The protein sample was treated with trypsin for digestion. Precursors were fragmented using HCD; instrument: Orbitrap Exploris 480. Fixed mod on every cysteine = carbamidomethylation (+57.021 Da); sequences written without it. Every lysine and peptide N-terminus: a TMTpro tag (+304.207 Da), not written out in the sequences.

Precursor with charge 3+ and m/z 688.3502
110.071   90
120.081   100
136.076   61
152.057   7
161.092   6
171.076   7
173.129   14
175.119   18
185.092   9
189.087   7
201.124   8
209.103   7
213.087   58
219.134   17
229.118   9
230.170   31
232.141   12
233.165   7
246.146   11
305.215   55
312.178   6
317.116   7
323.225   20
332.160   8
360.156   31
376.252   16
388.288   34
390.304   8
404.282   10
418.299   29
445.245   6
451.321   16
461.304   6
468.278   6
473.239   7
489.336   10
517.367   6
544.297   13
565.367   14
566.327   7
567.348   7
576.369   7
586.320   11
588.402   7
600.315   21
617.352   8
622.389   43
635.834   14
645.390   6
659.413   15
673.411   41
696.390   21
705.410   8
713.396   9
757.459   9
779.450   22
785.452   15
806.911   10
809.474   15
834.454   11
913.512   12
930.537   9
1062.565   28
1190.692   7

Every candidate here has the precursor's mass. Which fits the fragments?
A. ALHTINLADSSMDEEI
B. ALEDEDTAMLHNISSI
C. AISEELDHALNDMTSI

Candidate C. For the b and y ions, the match counts are 2 for A, 3 for B and 10 for C.

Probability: 99%
Peak annotations:
- y2, 219.13
- b1, 376.25
- b2, 489.34
- b3, 576.37
- b4, 705.41
- b5, 834.45
- b7, 1062.57
- b8^2+, 600.32
- b9^2+, 635.83
- b12^2+, 806.91
- y2-18, 201.12
- H immonium, 110.07
- cleaved tag, 305.22